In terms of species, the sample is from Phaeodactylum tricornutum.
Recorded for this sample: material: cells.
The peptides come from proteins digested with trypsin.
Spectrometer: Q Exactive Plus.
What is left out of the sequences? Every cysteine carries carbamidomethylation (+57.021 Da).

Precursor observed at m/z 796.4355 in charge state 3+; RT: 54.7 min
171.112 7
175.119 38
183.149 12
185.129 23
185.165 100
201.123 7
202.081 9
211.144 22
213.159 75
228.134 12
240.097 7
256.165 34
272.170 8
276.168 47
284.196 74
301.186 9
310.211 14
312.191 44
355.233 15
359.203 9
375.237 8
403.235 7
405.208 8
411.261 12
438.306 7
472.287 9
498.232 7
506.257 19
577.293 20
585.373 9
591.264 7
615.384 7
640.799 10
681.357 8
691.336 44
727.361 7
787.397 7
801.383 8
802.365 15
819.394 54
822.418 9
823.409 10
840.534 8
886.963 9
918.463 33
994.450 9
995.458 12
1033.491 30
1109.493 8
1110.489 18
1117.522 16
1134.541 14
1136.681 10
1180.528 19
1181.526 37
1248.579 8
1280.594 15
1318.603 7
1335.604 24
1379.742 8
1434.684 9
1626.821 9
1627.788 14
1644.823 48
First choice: VIALAFKPLVSNTDVQNATETR (near certain, 99%)
Modifications: none
Molecular formula: C105H175N29O34
Theoretical neutral mass: 2386.2856 Da
Share of listed intensity explained: 70%
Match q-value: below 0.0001
Measured neutral mass: 2386.285 Da
Order not fixed by the main ion series: V1-I2, L4-F6
Assignments: 185.17 is a2; 213.16 is b2; 284.20 is b3; 819.39 is y7; 1644.82 is y15; 276.17 is y2; 691.34 is y6; 175.12 is y1; 256.17 is int ALA; 918.46 is y8; 1033.49 is y9; 1335.60 is y12; 185.13 is int IA; 211.14 is int PL; 577.29 is y5; 506.26 is y4; 802.37 is y7-NH3; 310.21 is int PLV; 1134.54 is y10; 1627.79 is y15-NH3; 183.15 is int PL-CO; 228.13 is int VQ; 886.96 is y16²⁺; 1434.68 is y13; 1626.82 is y15-H2O; 202.08 is int SN; 1248.58 is y11; 405.21 is y3; 840.53 is b8; 801.38 is y7-H2O; 403.24 is int ALAF; 615.38 is b6; 438.31 is int KPLV